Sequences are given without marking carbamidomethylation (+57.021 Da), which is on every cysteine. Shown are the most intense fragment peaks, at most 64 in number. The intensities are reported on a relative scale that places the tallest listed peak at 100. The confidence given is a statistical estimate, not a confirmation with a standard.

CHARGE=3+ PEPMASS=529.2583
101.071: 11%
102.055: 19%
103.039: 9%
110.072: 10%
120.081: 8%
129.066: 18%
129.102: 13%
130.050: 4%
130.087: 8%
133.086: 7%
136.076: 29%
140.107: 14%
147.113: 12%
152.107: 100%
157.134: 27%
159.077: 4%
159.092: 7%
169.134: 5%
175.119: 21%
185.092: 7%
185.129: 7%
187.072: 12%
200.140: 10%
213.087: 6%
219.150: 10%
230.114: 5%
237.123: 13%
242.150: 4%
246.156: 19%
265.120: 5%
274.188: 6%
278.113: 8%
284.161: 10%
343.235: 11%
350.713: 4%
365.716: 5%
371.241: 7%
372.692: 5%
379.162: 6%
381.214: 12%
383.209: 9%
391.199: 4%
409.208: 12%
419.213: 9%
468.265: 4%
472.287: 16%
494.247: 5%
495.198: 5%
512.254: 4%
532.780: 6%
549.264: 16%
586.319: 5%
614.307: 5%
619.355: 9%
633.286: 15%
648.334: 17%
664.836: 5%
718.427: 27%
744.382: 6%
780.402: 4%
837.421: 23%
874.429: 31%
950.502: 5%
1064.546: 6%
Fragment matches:
147.113 → y1 +K
343.235 → y2 +K(cr)
586.319 → y4 +NE
780.402 → y6 +GH
837.421 → y7 +G
419.213 → y7²⁺
950.502 → y8 +I
1064.546 → y9 +N
532.780 → y9²⁺
614.307 → y10²⁺ +Y
664.836 → y11²⁺ +T
129.066 → b2 +AG
129.102 → y1-H2O
130.087 → y1-NH3
101.071 → a2
230.114 → a3
379.162 → int TYN
391.199 → int YNI
102.055 → immonium E
110.072 → immonium H
136.076 → immonium Y
Interpretation: AGETYNIGGHNEK(cr)K, probability 0.99
Calculated monoisotopic mass: 1584.7532 Da | Intensity explained: 29% | Organism: Escherichia coli | Precursor neutral mass: 1584.753 Da | Order not fixed by the main ion series: A1-G2, G9-H10, N11-E12

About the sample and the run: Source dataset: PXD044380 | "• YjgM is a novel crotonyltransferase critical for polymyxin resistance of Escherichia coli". The sample under study is from Escherichia coli. enzyme=trypsin. Spectra were recorded on Q Exactive using HCD fragmentation.